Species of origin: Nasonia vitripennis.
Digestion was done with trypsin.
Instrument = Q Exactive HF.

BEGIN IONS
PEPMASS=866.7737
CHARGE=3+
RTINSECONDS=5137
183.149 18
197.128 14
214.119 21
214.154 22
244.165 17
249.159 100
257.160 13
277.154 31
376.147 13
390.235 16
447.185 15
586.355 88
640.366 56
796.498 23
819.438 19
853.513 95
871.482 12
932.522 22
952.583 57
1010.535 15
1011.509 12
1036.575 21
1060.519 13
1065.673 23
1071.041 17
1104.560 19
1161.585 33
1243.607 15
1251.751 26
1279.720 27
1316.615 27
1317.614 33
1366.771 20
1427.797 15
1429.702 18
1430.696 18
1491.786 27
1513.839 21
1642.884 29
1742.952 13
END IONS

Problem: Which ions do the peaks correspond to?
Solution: 390.235 [y3+ +KDK] | 586.355 [y5+ +PV] | 796.498 [y7+ +PI] | 853.513 [y8+ +G] | 952.583 [y9+ +V] | 1065.673 [y10+ +L] | 1251.751 [y11+ +W] | 1366.771 [y12+ +D] | 1513.839 [y13+ +F] | 1642.884 [y14+ +E] | 871.482 [y15++ +V] | 1010.535 [y17++ +DY] | 1104.560 [y19++ +GM] | 1161.585 [y20++ +N] | 277.154 [b2+ +IY] | 249.159 [a2+] | 197.128 [int(PV)]

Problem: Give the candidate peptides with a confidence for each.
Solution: IYNGMDYVEFDWLVGPIPVKDK (99%)

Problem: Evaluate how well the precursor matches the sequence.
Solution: Theoretical m/z = 866.7698, thus error = +4.5 ppm.

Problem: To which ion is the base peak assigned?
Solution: The peak at m/z 249.159 comes from a2+, that is, the first 2 residues (IY), charge 1+, minus CO.